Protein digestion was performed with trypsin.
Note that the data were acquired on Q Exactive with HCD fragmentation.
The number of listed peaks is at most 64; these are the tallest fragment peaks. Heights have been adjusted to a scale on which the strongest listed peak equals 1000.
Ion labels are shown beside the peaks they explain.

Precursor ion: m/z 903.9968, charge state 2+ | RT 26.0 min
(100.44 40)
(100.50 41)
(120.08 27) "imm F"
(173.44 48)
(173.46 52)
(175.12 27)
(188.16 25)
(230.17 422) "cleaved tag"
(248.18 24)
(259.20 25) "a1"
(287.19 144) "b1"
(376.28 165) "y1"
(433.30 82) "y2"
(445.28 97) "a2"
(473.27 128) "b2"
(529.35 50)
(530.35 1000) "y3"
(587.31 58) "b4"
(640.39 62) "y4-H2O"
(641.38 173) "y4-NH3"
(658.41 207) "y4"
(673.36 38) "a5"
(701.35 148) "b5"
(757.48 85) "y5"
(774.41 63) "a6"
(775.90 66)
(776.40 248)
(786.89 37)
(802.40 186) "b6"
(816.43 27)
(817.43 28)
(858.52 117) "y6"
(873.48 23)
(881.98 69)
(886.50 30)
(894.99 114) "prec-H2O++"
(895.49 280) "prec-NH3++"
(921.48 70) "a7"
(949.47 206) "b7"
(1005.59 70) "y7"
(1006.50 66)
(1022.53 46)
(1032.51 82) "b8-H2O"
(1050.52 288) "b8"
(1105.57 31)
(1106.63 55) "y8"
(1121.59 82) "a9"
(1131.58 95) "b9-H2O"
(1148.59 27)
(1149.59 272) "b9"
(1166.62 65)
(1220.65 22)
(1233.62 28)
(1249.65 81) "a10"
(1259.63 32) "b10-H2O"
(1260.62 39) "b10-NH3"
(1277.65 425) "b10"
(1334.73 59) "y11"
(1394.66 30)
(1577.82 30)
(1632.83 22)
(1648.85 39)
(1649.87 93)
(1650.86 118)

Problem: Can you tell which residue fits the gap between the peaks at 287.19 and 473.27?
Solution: The difference is 186.08, which corresponds to tryptophan (W), residue mass 186.08.

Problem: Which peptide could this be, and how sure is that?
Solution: {"[TMT6plex]-GWGGNTFTVQPGK[TMT6plex]": 0.99}

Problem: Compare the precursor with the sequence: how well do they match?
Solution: The deviation from the calculated m/z of 903.9988 is -2.2 ppm.